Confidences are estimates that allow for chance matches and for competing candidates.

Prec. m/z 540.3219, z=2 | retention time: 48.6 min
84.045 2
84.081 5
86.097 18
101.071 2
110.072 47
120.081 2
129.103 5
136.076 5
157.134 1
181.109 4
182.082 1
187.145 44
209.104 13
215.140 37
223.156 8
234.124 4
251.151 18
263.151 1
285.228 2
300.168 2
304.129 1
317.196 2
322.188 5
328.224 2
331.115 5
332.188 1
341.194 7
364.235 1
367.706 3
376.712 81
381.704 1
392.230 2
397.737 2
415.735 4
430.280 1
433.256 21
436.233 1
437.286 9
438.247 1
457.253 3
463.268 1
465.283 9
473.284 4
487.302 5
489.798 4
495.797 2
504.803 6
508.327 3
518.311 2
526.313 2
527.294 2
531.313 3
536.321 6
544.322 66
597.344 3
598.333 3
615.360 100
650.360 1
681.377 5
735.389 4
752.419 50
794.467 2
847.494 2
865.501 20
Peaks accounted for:
imm L/I	86.097
imm H	110.072
internal HA-CO	181.109
a2	187.145
internal HA	209.104
b2	215.140
internal LH-CO	223.156
internal LH	251.151
y3-NH3	300.168
y3	317.196
internal LHA	322.188
b3	328.224
internal LLH	364.235
y8^2+	376.712
y4	430.280
y9^2+	433.256
a4	437.286
b4	465.283
y5	487.302
y10^2+	489.798
b10^2+	495.797
a5	508.327
b5-H2O	518.311
y6-NH3	527.294
precursor-H2O^2+	531.313
b5	536.321
y6	544.322
y7-NH3	598.333
y7	615.360
b7	650.360
y8-NH3	735.389
y8	752.419
y9	865.501
First choice: TLLHAGGLARA
Posterior probability: 99%
Calculated mass: 1078.6247 Da | Error: +4.2 ppm | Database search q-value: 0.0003 | From protein: Protein ELFN1 (ELFN1, P0C7U0) | Precursor neutral mass: 1078.629 Da

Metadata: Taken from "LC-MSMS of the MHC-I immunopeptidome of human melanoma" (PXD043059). The sample under study is from Homo sapiens. Experimental condition: extract: MHC class I immunoprecipitated peptides. Keep in mind that nobody digested this sample with a protease before measuring it. The measurements were made on orbitrap.